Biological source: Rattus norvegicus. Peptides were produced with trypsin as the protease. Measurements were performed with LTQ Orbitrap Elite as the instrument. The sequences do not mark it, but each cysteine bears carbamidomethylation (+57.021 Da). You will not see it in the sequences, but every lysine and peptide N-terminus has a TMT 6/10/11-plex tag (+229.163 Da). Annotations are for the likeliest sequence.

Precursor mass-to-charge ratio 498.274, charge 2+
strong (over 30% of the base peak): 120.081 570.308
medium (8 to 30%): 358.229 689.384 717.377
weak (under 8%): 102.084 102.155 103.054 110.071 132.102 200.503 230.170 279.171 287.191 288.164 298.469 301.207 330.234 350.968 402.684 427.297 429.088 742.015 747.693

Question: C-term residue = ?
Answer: The residue is leucine or isoleucine (L/I).

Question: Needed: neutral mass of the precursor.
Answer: It comes to 994.533 Da, via (m/z − 1.00728) × 2.

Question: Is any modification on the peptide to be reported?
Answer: No reportable modification.

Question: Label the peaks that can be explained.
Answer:
m/z 132.102: y1 +L
m/z 279.171: y2 +F
m/z 287.191: b1 +G
m/z 358.229: b2 +A
m/z 570.308: b4 +PD
m/z 717.377: b5 +F
m/z 330.234: a2
m/z 689.384: a5
m/z 120.081: immonium F
m/z 230.170: intact tag

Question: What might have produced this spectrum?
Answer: GAPDFFL
Match confidence: secure

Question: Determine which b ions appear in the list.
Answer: b1, b2, b4 and b5.

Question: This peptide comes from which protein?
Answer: Transcription factor MafA (Mafa, D3ZNT6), residues 355 to 361 (other genes whose proteins hold it: 1).